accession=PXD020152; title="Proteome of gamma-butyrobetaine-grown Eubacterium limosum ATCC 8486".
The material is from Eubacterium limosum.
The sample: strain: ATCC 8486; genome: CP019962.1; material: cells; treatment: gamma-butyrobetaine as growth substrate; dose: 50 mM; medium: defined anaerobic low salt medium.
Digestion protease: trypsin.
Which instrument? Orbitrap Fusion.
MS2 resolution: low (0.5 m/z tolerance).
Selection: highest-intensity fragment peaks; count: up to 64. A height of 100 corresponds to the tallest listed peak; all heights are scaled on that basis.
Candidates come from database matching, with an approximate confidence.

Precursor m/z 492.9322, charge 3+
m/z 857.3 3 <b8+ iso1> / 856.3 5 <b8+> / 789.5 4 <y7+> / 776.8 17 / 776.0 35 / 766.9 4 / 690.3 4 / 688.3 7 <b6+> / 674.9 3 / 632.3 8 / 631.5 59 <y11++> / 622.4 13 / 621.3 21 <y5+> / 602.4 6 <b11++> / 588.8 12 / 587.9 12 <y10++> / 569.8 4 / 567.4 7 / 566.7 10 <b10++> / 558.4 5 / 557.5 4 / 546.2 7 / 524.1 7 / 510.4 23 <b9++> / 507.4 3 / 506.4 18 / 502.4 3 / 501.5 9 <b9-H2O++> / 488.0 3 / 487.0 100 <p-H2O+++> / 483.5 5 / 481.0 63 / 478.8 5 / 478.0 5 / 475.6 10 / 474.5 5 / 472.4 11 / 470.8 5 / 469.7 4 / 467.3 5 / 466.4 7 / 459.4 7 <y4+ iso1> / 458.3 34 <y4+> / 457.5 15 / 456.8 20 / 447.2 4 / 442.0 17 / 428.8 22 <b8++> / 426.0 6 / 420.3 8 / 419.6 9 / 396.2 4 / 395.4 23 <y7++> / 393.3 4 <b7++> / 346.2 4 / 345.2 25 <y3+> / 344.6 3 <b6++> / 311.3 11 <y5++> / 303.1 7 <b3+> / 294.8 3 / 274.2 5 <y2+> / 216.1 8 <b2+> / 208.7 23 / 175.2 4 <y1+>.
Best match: NTSQKEPAYIAVR, 0.99
Mods: none
Precursor mass error: +1.0 ppm
Share of listed intensity explained: 51%
Cleavages seen: 9 of 12
Protein: Uncharacterized protein (B2M23_09160, A0AAC9QU81)
Species: Eubacterium limosum
Measured neutral mass: 1475.775 Da
Residues the ladder does not order: N1-T2, Q4-E6